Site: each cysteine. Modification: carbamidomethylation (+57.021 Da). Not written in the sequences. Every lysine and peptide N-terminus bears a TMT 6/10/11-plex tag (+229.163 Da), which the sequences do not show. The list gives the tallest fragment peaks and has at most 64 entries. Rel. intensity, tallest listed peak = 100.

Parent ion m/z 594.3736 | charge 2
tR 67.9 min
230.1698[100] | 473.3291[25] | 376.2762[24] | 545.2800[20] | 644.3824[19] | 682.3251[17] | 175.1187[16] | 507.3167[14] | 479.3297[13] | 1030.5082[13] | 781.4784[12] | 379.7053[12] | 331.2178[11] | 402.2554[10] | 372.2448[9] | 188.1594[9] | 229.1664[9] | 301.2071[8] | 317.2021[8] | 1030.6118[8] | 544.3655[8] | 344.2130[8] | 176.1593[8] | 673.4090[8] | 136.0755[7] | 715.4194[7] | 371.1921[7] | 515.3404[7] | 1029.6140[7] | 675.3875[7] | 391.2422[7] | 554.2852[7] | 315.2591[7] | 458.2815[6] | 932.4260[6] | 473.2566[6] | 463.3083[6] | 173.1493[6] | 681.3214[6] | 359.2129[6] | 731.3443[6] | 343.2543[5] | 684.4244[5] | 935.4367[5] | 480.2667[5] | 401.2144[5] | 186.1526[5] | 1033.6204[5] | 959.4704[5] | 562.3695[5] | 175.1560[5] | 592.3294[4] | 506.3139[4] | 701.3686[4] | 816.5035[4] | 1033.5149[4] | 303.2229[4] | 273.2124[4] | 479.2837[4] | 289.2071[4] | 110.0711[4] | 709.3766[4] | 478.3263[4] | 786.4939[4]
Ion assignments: cleaved tag at 230.1698 | y2 at 473.3291 | y1 at 376.2762 | b4 at 644.3824 | b1 at 331.2178 | b2 at 402.2554 | y3 at 544.3655 | y4 at 673.4090 | b5 at 715.4194 | b3 at 515.3404 | a1 at 303.2229 | y5 at 786.4939
Possible sequences:
  TAIEAPK (80%)
  LATEAPK (20%)
The fragments do not clearly separate these candidates.

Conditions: The sample under study is from Sus scrofa domesticus. The study compares lung proteomes of control pigs and pigs that breathed hydrogen sulfide, using this as a test case for MS2, SPS-MS3 and real-time-search MS3 acquisition of TMT-labelled peptides. All conditions are pooled in one TMT 11-plex, so each run holds a mix of control and H2S samples and differs only in acquisition method. Sample details: material: lung tissue; tmt mix: control and hydrogen sulfide inhalation lung samples; fraction: fraction 4. Proteins were proteolysed with trypsin. Precursors were fragmented using HCD; instrument: Orbitrap Fusion Lumos.